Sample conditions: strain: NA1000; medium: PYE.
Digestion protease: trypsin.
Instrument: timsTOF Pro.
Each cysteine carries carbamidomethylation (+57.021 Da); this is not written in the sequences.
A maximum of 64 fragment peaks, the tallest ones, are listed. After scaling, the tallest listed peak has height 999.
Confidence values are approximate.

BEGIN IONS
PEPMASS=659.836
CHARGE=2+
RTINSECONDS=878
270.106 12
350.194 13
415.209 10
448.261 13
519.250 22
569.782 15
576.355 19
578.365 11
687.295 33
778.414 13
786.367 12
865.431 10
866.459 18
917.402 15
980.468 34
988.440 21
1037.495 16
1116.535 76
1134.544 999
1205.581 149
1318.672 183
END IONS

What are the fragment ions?
y4 (448.261), y5 +K (576.355), y7 +SD (778.414), y8 +S (865.431), y9 +D (980.468), y10 +G (1037.495), y10^2 (519.250), y11 +P (1134.544), y12 +A (1205.581), y11-H2O (1116.535), parent (1318.672), internal-PGD (270.106)

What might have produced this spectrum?
IAPGDSSDKVMAK
P(correct): 0.99

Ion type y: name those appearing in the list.
y4, y5, y7, y8, y9, y10, y11 and y12.

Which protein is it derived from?
Carboxypeptidase S (CCNA_00773, A0A0H3C6J6), residues 367 to 379.

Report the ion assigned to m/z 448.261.
m/z 448.261: y4, the last 4 residues (VMAK), charge 1+.